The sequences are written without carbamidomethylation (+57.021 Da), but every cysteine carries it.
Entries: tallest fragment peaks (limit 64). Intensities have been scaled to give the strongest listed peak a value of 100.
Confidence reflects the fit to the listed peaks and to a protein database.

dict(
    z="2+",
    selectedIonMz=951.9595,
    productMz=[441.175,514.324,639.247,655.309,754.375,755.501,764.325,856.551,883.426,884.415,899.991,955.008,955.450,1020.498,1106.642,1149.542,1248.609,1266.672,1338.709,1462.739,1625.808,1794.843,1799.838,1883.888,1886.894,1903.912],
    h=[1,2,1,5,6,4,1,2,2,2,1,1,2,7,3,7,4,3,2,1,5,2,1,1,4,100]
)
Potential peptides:
1. NYYK[hydroxyisobutyryl]VEPLNFEGSEK [40%]
Precursor neutral mass: 1901.904 Da
Interpreted peaks:
| m/z | ion |
|---|---|
| 441.175 | b3 |
| 655.309 | b4 |
| 754.375 | b5 |
| 883.426 | b6 |
| 1020.498 | y9 |
| 1149.542 | y10 |
| 1248.609 | y11 |
| 1462.739 | y12 |
| 1625.808 | y13 |

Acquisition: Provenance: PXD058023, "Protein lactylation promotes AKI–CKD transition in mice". Material from Mus musculus was analysed. Sample details: material: kidney. Proteins were subjected to digestion with trypsin. The spectra were recorded on timsTOF Pro. Fragment peaks have been charge-reduced to 1+ wherever their charge could be determined.